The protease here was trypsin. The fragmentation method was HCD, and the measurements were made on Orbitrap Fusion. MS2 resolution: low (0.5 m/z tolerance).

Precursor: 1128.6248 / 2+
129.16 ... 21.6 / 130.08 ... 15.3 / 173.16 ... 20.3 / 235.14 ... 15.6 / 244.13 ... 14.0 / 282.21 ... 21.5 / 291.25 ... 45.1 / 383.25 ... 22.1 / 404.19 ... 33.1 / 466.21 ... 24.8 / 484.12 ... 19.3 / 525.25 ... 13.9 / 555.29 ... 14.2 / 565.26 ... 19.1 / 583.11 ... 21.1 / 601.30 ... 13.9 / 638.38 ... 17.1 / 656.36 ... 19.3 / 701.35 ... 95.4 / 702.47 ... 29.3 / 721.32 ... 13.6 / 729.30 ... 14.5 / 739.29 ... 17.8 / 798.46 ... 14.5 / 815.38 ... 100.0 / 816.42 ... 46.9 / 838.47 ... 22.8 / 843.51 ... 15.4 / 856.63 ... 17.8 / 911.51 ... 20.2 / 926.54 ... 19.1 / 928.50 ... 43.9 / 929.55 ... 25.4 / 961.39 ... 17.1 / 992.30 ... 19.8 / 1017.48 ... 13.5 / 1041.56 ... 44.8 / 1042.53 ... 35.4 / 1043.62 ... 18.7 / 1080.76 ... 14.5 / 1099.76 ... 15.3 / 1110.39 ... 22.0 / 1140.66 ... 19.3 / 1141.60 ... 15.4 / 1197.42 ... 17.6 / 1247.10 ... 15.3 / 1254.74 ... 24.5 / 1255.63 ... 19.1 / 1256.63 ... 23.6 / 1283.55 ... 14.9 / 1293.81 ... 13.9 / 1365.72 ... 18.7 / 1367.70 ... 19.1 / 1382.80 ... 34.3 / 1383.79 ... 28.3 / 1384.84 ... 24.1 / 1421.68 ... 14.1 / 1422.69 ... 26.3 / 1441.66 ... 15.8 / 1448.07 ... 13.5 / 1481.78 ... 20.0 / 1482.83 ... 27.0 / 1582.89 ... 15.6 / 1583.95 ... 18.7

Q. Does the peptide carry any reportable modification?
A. Nope.

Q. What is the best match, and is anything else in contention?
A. {"TATPTTTTVQNVLINPSLIGSK": "99%"}

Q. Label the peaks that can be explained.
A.
mz,ion
291.25,y3 +GSK
404.19,y4 +I
701.35,y7 +PSL
815.38,y8 +N
928.50,y9 +I
1041.56,y10 +L
1140.66,y11 +V
1254.74,y12 +N
1382.80,y13 +Q
1481.78,y14 +V
1582.89,y15 +T
992.30,y19++
173.16,b2 +TA
1441.66,b14
798.46,y8-NH3
911.51,y9-NH3
1365.72,y13-NH3
555.29,b6-H2O
656.36,b7-H2O
702.47,y7 M+1
816.42,y8 M+1
929.55,y9 M+1
1042.53,y10 M+1
1141.60,y11 M+1
1255.63,y12 M+1
1383.79,y13 M+1
1583.95,y15 M+1

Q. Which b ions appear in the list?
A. b2 and b14.